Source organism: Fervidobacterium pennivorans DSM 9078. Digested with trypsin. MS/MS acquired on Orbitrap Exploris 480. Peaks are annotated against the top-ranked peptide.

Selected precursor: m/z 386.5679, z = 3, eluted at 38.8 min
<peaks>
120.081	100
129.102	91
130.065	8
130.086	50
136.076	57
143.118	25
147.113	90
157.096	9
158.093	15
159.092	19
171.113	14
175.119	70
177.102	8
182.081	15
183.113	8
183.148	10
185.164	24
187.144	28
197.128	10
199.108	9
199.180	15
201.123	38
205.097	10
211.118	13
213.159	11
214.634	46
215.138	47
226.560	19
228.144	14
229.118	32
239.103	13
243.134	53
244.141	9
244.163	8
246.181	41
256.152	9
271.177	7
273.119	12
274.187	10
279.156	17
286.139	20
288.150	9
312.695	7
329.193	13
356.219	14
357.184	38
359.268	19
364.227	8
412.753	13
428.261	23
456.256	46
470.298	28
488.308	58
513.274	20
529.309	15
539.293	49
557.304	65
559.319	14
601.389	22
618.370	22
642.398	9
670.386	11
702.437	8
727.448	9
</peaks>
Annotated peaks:
  147.113 y1 +K
  246.181 y2 +V
  359.268 y3 +L
  488.308 y4 +E
  601.389 y5 +I
  702.437 y6 +T
  228.144 b2 +AR
  357.184 b3 +E
  456.256 b4 +V
  557.304 b5 +T
  279.156 b5(2+)
  670.386 b6 +I
  129.102 y1-18
  130.086 y1-17
  470.298 y4-18
  211.118 b2-17
  539.293 b5-18
  329.193 a3
  428.261 a4
  529.309 a5
  356.219 IEL internal
Candidate peptides:
- AREVTIELVK - 99%
Molecular formula: C51H92N14O16
Cleavages seen: 8 of 9
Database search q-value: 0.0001
Protein match: PSP1-like protein (Ferpe_0210, H9UA18)
Position in protein: 88-97
Organism: Fervidobacterium pennivorans